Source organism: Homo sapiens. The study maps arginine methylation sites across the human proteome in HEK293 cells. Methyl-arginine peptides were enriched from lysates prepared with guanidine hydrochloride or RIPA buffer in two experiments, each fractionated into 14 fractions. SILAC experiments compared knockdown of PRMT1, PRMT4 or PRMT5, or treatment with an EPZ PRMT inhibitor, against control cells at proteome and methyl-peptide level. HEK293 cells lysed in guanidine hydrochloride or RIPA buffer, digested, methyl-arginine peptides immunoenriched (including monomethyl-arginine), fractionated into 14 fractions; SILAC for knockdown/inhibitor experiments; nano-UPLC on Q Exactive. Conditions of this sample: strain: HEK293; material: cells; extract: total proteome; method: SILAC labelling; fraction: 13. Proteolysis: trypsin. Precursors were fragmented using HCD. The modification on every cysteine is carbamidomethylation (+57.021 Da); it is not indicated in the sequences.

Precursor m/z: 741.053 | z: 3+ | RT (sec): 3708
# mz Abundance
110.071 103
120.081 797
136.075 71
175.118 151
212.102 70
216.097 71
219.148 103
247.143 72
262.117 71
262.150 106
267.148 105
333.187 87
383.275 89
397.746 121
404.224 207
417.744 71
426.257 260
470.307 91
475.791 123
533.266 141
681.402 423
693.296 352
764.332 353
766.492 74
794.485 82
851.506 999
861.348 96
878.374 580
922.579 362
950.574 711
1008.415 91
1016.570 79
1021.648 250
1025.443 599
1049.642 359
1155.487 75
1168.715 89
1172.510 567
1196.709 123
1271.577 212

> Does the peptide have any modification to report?
No modification to report.

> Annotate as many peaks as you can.
851.506,b_8
120.081,imm. F
950.574,b_9
1025.443,y_9
878.374,y_8
1172.510,y_10
681.402,b_6
922.579,a_9
1049.642,b_10
764.332,y_7
693.296,y_6
426.257,b_8 2+
1021.648,a_10
1271.577,y_11
404.224,y_4
175.118,y_1
533.266,y_5
1196.709,b_11
475.791,b_9 2+
397.746,b_7 2+
262.150,y_2
219.148,internal VF-CO
861.348,y_8-NH3
1008.415,y_9-NH3
470.307,b_4
383.275,b_3
1168.715,a_11
333.187,y_3
794.485,b_7
1155.487,y_10-NH3
766.492,a_7
247.143,internal VF
417.744,b_8-NH3 2+
262.117,internal FN
212.102,internal PN

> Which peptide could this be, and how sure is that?
RLISPNLGVVFFNACEAASR (almost certain, 99%)

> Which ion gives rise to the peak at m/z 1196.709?
The ion at m/z 1196.709 is b_11, corresponding to the first 11 residues (RLISPNLGVVF), charge 1+.